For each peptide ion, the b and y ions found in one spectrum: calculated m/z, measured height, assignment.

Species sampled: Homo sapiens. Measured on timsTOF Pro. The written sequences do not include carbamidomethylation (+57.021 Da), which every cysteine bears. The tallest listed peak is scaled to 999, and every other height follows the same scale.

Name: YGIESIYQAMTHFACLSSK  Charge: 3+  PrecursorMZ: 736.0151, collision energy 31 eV
```text
pic 334.176 / 714 "b3+"
pic 463.219 / 596 "b4+"
pic 591.276 / 546 "y10++"
pic 663.335 / 354 "b6+"
pic 665.329 / 589 "y6+"
pic 772.355 / 596 "y13++"
pic 812.397 / 559 "y7+"
pic 828.897 / 912 "y14++"
pic 872.413 / 999 "y15++"
pic 936.935 / 875 "y16++"
pic 993.477 / 844 "y17++"
pic 1181.544 / 440 "y10+"
pic 1252.581 / 329 "y11+"
```

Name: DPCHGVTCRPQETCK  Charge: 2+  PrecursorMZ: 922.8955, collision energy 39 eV
```text
pic 373.118 / 687 "b3+"
pic 537.234 / 603 "y4+"
pic 666.266 / 999 "b6+"
pic 762.345 / 708 "y6+"
pic 1078.477 / 583 "y8+"
pic 1179.525 / 989 "y9+"
pic 1180.499 / 697 "b10+"
pic 1472.673 / 94 "y12+"
```

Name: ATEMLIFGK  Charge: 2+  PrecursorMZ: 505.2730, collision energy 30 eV
```text
pic 302.135 / 919 "b3+"
pic 351.203 / 650 "y3+"
pic 433.175 / 462 "b4+"
pic 464.287 / 435 "y4+"
pic 546.259 / 48 "b5+"
pic 577.371 / 725 "y5+"
pic 708.411 / 999 "y6+"
pic 837.454 / 311 "y7+"
pic 938.502 / 285 "y8+"
```

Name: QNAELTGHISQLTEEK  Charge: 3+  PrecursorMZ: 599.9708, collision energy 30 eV
```text
pic 405.198 / 789 "y3+"
pic 506.246 / 511 "y4+"
pic 571.296 / 849 "y10++"
pic 619.330 / 743 "y5+"
pic 621.820 / 601 "y11++"
pic 657.320 / 308 "b6+"
pic 678.362 / 954 "y12++"
pic 742.883 / 623 "y13++"
pic 747.388 / 496 "y6+"
pic 761.878 / 699 "b14++"
pic 834.420 / 999 "y7+"
pic 835.423 / 330 "y15++"
pic 947.504 / 458 "y8+"
```